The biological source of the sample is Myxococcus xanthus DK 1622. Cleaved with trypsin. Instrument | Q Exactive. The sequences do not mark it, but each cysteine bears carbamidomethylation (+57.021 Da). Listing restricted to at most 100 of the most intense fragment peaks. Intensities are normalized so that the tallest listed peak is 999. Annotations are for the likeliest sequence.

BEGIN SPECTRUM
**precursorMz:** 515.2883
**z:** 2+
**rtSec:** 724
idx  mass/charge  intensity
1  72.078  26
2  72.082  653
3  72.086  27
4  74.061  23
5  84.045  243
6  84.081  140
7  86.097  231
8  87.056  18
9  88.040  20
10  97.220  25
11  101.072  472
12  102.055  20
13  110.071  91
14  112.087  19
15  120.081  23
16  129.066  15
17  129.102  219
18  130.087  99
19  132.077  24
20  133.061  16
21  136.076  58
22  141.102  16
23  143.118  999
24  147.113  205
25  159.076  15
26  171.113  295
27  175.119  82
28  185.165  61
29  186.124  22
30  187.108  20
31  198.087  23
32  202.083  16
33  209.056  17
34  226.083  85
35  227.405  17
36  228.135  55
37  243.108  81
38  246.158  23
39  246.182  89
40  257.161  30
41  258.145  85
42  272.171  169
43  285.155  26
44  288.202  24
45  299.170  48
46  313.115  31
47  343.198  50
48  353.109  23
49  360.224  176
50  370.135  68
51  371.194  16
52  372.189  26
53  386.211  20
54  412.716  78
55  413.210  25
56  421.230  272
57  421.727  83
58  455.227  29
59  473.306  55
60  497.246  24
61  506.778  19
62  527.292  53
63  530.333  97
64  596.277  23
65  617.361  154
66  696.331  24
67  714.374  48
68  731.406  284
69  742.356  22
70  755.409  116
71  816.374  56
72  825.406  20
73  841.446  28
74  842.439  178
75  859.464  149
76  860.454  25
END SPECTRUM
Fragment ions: 147.113 -> y1, 246.182 -> y2, 360.224 -> y3, 473.306 -> y4, 530.333 -> y5, 617.361 -> y6, 731.406 -> y7, 859.464 -> y8, 171.113 -> b2, 299.170 -> b3, 413.210 -> b4, 129.102 -> y1-18, 130.087 -> y1-17, 343.198 -> y3-17, 714.374 -> y7-17, 841.446 -> y8-18, 842.439 -> y8-17, 421.230 -> y8-18^2, 421.727 -> y8-17^2, 143.118 -> a2, 506.778 -> p-17^2, 202.083 -> int NS, 228.135 -> int VQ, 243.108 -> int QN, 258.145 -> int SGL, 285.155 -> int GLN, 372.189 -> int NSGL, 72.082 -> Imm-V, 84.045 -> Imm-Q-17, 84.081 -> Imm-K-17, 86.097 -> Imm-L/I, 87.056 -> Imm-N, 101.072 -> Imm-Q
Call: AVQNSGLNVK
Confidence in the match: 0.99
PTMs: none; Formula: C43H76N14O15; Calculated mass: 1028.5615 Da; Error: +0.6 ppm; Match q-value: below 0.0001; Protein: Lipoprotein (MXAN_5700, Q1D0I5); Precursor neutral mass: 1028.562 Da; Order not shown by the fragments: A1-V2